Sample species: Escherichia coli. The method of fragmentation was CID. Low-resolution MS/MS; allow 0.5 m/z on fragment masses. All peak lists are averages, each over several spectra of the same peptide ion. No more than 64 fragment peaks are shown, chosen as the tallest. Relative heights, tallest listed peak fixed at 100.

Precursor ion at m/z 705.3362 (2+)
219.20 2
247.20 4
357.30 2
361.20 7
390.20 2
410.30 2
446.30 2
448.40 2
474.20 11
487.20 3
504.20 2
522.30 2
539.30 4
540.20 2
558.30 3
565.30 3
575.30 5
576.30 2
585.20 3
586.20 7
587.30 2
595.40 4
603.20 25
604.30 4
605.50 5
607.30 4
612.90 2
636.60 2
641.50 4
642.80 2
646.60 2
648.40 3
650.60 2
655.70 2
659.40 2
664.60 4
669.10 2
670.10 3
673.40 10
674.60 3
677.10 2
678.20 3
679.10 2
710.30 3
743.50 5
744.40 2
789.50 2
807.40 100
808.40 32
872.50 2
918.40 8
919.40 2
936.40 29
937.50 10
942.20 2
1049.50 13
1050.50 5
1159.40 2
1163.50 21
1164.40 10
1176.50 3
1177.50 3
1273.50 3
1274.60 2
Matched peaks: 219.20 a2, 247.20 b2, 361.20 b3, 446.30 a4, 448.40 y4, 474.20 b4, 575.30 a5, 585.20 b5-H2O, 586.20 b5-NH3, 587.30 b5-NH3 isotope, 595.40 y5, 603.20 b5, 604.30 b5 isotope, 710.30 y6, 807.40 y7, 808.40 y7 isotope, 918.40 y8-H2O, 936.40 y8, 937.50 y8 isotope, 1049.50 y9, 1050.50 y9 isotope, 1159.40 b10-NH3, 1163.50 y10, 1164.40 y10 isotope, 1176.50 b10, 1177.50 b10 isotope
Best hit: M(ox)VNLEPDM(ox)TISK (99%)
PTMs: oxidation on M1 and oxidation on M8
Theoretical neutral mass: 1408.6578 Da
Share of listed intensity explained: 75%
Species: Escherichia coli